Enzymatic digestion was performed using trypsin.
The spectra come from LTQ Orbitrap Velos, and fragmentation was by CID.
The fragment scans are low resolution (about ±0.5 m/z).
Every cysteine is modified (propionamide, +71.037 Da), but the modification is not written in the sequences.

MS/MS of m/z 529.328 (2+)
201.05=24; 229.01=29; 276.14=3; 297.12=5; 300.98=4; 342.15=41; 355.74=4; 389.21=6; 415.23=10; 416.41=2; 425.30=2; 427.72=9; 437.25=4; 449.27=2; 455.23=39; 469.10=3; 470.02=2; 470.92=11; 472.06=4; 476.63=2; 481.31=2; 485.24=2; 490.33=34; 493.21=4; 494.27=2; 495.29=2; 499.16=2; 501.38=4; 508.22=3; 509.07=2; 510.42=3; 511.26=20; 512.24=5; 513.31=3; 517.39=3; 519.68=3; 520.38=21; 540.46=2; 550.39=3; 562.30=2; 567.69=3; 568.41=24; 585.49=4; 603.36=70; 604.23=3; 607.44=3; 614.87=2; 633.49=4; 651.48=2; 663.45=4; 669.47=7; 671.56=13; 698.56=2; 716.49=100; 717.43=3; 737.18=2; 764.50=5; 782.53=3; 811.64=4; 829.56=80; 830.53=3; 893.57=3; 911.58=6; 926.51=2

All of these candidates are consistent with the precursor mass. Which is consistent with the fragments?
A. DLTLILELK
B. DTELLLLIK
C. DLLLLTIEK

It is C, DLLLLTIEK. In terms of matched b and y ions, the counts are 7 for A, 2 for B and 15 for C.

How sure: 99%
Peak labels: 201.05 = a2, 229.01 = b2, 276.14 = y2, 342.15 = b3, 389.21 = y3, 415.23 = y7(2+), 437.25 = b4-H2O, 455.23 = b4, 490.33 = y4, 520.38 = precursor-H2O(2+), 550.39 = b5-H2O, 568.41 = b5, 603.36 = y5, 604.23 = y5+i, 651.48 = b6-H2O, 669.47 = b6, 698.56 = y6-H2O, 716.49 = y6, 717.43 = y6+i, 764.50 = b7-H2O, 782.53 = b7, 811.64 = y7-H2O, 829.56 = y7, 830.53 = y7+i, 893.57 = b8-H2O, 911.58 = b8